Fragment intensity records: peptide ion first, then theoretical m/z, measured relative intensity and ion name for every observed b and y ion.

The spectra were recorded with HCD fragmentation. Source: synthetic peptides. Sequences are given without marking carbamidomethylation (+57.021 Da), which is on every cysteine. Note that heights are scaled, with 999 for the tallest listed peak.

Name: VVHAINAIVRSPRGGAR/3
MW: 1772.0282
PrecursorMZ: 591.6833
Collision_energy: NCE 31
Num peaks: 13
175.119 349 y1
199.144 99 b2
307.180 32 y6^2+
336.203 552 b3
350.696 67 y7^2+
360.199 41 y4
407.240 232 b4
570.341 123 y11^2+
627.363 250 y12^2+
683.905 387 y13^2+
719.423 999 y14^2+
787.953 694 y15^2+
799.966 79 b16^2+

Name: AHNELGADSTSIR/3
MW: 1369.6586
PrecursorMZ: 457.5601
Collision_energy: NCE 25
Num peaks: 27
175.119 131 y1
188.121 8 y3^2+
209.103 239 b2
226.598 28 b4^2+
238.645 60 y4^2+
282.161 61 y5^2+
283.140 26 b5^2+
288.203 121 y2
311.651 83 b6^2+
323.146 91 b3
339.674 25 y6^2+
347.169 113 b7^2+
375.235 859 y3
403.704 9 y8^2+
404.683 59 b8^2+
448.199 51 b9^2+
452.189 768 b4
476.283 757 y4
563.315 939 y5
565.273 406 b5
622.294 965 b6
678.342 999 y6
693.331 393 b7
749.379 117 y7
806.400 257 y8
808.358 214 b8
895.390 32 b9

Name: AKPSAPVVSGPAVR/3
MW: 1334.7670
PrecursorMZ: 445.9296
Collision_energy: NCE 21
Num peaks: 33
175.119 16 y1
200.139 102 b2
221.642 242 y4^2+
228.134 2 b5^2+
250.153 96 y5^2+
274.187 13 y2
276.661 268 b6^2+
293.669 166 y6^2+
297.192 7 b3
326.195 104 b7^2+
343.203 119 y7^2+
345.224 33 y3
375.729 127 b8^2+
384.224 17 b4
419.245 64 b9^2+
441.264 44 y9^2+
442.277 419 y4
447.756 20 b10^2+
455.261 100 b5
476.782 9 y10^2+
499.299 402 y5
552.314 60 b6
568.825 133 y12^2+
586.331 999 y6
651.382 728 b7
685.399 237 y7
750.451 168 b8
784.468 20 y8
837.483 21 b9
881.520 19 y9
894.504 19 b10
952.557 2 y10
1039.589 2 y11

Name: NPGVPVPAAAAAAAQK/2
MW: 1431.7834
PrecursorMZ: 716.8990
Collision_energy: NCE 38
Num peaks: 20
147.113 53 y1
212.103 999 b2
269.124 546 b3
275.171 48 y2
346.208 66 y3
351.201 14 y8^2+
368.193 89 b4
417.246 107 y4
435.246 53 y10^2+
465.246 12 b5
488.283 97 y5
559.320 86 y6
564.314 7 b6
630.357 58 y7
701.394 65 y8
772.431 28 y9
869.484 240 y10
968.552 15 y11
1065.605 158 y12
1164.674 4 y13

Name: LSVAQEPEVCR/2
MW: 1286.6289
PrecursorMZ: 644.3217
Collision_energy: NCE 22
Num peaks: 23
175.119 33 y1
201.123 85 b2
300.192 117 b3
335.150 84 y2
371.229 209 b4
434.218 35 y3
459.211 68 y7^2+
494.729 99 y8^2+
499.287 141 b5
544.264 304 y9^2+
563.261 19 y4
587.780 79 y10^2+
628.330 273 b6
660.313 999 y5
725.383 5 b7
789.356 502 y6
854.425 8 b8
917.415 471 y7
953.494 40 b9
988.452 418 y8
1087.520 65 y9
1113.525 21 b10
1174.552 21 y10

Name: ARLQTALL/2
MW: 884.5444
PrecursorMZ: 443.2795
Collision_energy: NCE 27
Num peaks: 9
132.102 469 y1
245.186 283 y2
285.672 40 b5^2+
321.190 130 b6^2+
377.732 45 b7^2+
469.288 74 b4
570.336 158 b5
641.373 999 b6
754.457 839 b7

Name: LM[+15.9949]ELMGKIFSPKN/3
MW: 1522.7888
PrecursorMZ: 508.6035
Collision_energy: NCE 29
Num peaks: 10
133.061 999 y1
261.127 213 b2
358.208 444 y3
390.169 380 b3
445.241 323 y4
511.279 272 y9^2+
592.309 424 y5
632.342 467 y11^2+
705.860 411 y12^2+
890.509 245 y8